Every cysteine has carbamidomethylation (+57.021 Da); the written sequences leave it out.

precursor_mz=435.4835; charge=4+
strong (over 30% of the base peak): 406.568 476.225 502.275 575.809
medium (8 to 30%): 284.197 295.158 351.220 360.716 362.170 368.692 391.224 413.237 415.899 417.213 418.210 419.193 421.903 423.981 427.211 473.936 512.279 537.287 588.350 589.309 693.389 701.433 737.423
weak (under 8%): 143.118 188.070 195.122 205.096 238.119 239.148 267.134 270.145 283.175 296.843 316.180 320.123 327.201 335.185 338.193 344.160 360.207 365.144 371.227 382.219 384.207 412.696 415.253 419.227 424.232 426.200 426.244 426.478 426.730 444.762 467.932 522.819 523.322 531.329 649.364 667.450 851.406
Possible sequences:
  VRPRPNPADFLRDW (confidence 99%)
Modifications: none; Chemical formula: C79H119N25O20; Precursor error: -0.8 ppm; Matched intensity: 49%; Protein's organism: Chlamydomonas reinhardtii; Neutral mass: 1737.905 Da
Assigned peaks: b(10)^2 at 575.81 | y(3) at 476.23 | b(9)^2 at 502.28 | b(11)^3 at 421.90 | y(4) at 589.31 | b(6)^2 at 360.72 | y(5)^2 at 368.69 | b(12)^3 at 473.94 | y(4)^2 at 295.16 | b(13)^3 at 512.28 | y(2) at 320.12 | b(8)^2 at 444.76 | y(6) at 851.41 | b(2)-17 at 239.15 | b(8)^3 at 296.84 | b(10)^3 at 384.21 | y(1) at 205.10 | b(9)^3 at 335.19

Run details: Taxonomy: Chlamydomonas reinhardtii. The sample: run type: fraction series; strain: UTEX 90; material: whole-cell native extract; treatment: DSSO crosslinking (0.5 mM, 1 hour); extract: size exclusion chromatography fraction of native extract; fraction: SEC fraction 6. The peptides come from proteins digested with chymotrypsin. The fragmentation method was CID, and the measurements were made on Orbitrap Fusion Lumos.